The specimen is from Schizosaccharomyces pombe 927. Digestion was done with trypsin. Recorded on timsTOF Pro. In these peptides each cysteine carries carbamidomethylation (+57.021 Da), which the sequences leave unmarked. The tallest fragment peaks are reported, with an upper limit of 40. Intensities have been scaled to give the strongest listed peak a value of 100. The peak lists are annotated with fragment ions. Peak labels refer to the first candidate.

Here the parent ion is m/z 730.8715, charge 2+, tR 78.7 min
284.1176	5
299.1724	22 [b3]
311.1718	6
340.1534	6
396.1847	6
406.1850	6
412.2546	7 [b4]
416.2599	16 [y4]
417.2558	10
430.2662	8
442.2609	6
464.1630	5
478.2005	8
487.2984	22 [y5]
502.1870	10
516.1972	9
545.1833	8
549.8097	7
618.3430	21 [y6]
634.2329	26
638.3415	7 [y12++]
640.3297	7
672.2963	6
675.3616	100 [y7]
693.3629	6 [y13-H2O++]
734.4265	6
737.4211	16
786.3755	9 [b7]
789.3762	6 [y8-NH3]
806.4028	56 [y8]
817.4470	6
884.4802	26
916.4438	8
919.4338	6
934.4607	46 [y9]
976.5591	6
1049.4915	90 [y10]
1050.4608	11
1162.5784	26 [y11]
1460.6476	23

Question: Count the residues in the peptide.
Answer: 14 residues in total.

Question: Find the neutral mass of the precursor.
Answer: 1459.728 Da, from (m/z − 1.00728) × 2.

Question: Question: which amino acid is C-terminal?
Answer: R (arginine).

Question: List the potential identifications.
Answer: GQILDQMGMALAGR
ID confidence: almost certain, 99%

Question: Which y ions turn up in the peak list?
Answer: y4, y5, y6, y7, y8, y9, y10, y11 and y12.

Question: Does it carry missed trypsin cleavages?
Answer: Missed sites: 0.

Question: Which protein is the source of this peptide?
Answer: Mitochondrial inner membrane m-AAA protease component yta12 (yta12, Q9HGM3), residues 606 to 619.

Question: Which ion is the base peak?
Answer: The ion observed at m/z 675.3616 is y7. It represents the last 7 residues (GMALAGR), charge 1+.